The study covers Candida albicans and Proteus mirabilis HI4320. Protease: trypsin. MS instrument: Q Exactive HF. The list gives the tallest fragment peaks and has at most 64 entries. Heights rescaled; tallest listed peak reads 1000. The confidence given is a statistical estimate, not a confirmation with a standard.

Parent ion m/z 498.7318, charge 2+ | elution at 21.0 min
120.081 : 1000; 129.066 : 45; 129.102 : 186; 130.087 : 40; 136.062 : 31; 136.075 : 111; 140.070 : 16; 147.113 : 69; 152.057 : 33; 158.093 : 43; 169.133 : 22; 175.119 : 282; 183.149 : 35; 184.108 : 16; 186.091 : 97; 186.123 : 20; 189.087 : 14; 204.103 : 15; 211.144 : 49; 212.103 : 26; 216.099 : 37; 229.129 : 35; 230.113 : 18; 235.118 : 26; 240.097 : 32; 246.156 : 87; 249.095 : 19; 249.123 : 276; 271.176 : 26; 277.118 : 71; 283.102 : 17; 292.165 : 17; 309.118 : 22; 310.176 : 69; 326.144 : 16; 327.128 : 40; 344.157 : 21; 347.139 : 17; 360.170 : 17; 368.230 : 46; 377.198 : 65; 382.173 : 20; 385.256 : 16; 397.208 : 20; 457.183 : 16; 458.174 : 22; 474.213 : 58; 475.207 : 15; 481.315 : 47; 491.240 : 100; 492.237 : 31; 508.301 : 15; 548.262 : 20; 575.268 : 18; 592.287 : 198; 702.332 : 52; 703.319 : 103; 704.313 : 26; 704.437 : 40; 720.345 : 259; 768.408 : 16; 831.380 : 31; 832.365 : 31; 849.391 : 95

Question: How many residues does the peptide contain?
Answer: 8 residues in total.

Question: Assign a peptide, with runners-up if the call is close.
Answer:
- FEQTNMAR	99%

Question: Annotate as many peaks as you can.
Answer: 175.119: y1, 246.156: y2, 377.198: y3, 491.240: y4, 592.287: y5, 720.345: y6, 849.391: y7, 277.118: b2, 158.093: y1-NH3, 229.129: y2-NH3, 360.170: y3-NH3, 474.213: y4-NH3, 702.332: y6-H2O, 703.319: y6-NH3, 831.380: y7-H2O, 832.365: y7-NH3, 249.123: a2, 212.103: int. QT-H2O, 216.099: int. TN, 230.113: int. QT, 326.144: int. QTN-H2O, 344.157: int. QTN, 347.139: int. TNM, 120.081: imm F

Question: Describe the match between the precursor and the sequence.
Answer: Against the calculated m/z of 498.7320, the error is -0.4 ppm.

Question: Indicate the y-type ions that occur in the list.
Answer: y1, y2, y3, y4, y5, y6 and y7.

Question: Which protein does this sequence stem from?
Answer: Protein UshA [includes: UDP-sugar hydrolase and 5'-nucleotidase] (ushA, B4F1P5, Proteus mirabilis), residues 382 to 389.

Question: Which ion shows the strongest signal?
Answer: Ion imm F is the peak at m/z 120.081: the immonium ion of phenylalanine.